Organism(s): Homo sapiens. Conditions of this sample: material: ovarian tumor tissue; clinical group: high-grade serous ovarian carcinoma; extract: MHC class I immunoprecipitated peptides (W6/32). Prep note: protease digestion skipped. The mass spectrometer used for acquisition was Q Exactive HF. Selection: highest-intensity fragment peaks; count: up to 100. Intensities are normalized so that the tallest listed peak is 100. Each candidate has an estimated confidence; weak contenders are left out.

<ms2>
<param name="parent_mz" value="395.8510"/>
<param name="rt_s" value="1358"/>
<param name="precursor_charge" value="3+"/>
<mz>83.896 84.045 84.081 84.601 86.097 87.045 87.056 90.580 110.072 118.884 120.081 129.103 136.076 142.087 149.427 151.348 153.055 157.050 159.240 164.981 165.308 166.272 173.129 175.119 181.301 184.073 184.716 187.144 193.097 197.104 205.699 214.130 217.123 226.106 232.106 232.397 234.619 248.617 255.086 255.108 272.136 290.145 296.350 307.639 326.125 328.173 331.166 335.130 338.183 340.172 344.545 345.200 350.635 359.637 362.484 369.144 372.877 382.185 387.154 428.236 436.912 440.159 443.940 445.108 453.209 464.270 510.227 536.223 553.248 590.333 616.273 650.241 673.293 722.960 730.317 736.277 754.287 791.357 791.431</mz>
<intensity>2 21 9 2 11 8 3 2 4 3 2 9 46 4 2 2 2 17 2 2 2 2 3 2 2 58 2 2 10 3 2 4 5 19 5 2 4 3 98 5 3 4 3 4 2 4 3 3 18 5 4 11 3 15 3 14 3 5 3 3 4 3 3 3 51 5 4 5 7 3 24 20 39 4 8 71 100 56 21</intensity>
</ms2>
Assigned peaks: 338.18 [y2] | 453.21 [y3] | 616.27 [y4] | 673.29 [y5] | 730.32 [y6] | 214.13 [b2] | 328.17 [b3] | 197.10 [b2-17] | 248.62 [b5-17(2+)] | 553.25 [b6-17] | 84.05 [immonium Q-17] | 87.06 [immonium N] | 136.08 [immonium Y]
Interpretation: GRNQGGYDRY (99%)
Modifications: none; Elemental formula: C49H72N18O17; Precursor error: -0.9 ppm; Matched intensity: 25%; Bonds covered: 7 of 9; Source protein: RNA-binding protein 3 (RBM3, P98179); Position in protein: 137-146; Species: Homo sapiens; Precursor neutral mass: 1184.531 Da